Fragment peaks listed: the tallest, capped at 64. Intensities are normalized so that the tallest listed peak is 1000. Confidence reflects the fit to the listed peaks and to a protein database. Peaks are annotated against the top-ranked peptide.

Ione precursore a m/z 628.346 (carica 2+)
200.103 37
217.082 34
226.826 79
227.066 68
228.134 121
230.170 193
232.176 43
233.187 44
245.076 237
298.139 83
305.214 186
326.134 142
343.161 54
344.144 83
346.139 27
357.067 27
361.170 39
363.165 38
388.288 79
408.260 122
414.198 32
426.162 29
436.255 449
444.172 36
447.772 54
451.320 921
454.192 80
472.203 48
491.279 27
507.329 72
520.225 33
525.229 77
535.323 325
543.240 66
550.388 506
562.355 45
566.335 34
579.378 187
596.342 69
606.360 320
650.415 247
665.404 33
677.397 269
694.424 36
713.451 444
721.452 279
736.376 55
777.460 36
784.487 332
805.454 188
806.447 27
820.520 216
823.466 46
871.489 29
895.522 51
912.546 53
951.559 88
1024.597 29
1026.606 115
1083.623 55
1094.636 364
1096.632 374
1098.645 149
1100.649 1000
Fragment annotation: 451.320 = y1 +K(tmtpro) | 550.388 = y2 +V | 713.451 = y3 +Y | 784.487 = y4 +A | 912.546 = y5 +Q | 245.076 = b2 +ED | 344.144 = b3 +V | 472.203 = b4 +Q | 543.240 = b5 +A | 895.522 = y5-17 | 227.066 = b2-18 | 326.134 = b3-18 | 454.192 = b4-18 | 525.229 = b5-18 | 217.082 = a2 | 343.161 = int. DVQ | 363.165 = int. QAY | 414.198 = int. DVQA | 305.214 = intact tag
Assignment: EDVQAYVK(tmtpro) [99%]
Modifications: a TMTpro tag on K8
Molecular formula: C50[13C]7H91N11[15N]2O18
Intensity explained: 36%
Bonds covered: 6 of 7
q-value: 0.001
Precursor neutral mass: 1254.677 Da

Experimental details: Protein digestion was performed with trypsin. Instrument = Orbitrap Fusion Lumos.